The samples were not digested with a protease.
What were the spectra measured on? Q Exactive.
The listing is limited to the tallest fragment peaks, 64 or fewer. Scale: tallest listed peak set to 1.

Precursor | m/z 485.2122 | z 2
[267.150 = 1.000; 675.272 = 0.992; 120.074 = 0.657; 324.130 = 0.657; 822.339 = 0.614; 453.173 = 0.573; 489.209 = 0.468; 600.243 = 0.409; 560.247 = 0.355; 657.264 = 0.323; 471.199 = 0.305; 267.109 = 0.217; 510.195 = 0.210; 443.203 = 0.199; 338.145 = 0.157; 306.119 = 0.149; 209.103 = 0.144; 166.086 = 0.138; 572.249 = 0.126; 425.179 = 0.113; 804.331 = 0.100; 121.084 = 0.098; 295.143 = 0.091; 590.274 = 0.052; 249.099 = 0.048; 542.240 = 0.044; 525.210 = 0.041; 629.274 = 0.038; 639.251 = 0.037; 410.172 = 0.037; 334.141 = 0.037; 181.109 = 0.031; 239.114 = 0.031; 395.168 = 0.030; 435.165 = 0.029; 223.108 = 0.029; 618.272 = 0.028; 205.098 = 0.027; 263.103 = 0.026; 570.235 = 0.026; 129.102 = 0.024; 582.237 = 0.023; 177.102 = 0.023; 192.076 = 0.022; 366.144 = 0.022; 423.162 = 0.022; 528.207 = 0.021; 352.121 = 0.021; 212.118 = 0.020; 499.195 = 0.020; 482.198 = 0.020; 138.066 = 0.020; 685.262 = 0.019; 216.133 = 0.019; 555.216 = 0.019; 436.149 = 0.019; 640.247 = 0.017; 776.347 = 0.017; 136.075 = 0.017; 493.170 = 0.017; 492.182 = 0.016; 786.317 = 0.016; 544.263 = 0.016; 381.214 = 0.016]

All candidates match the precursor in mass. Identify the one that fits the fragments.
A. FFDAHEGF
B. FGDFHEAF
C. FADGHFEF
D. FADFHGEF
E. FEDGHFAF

A, sequence FFDAHEGF.

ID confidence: 99%
Peaks accounted for: 267.15: a2, 675.27: y6, 324.13: int DAH, 822.34: y7, 453.17: int DAHE, 489.21: y4, 560.25: y5, 657.26: y6-H2O, 471.20: y4-H2O, 267.11: int HE, 338.15: y6++, 209.10: int AH, 166.09: y1, 804.33: b7, 295.14: b2, 590.27: a5, 249.10: int HE-H2O, 542.24: y5-H2O, 410.17: b3, 334.14: y3-H2O, 181.11: int AH-CO, 239.11: int HE-CO, 395.17: int AHEG, 223.11: y2, 618.27: b5, 205.10: y2-H2O, 263.10: int FD, 786.32: b7-H2O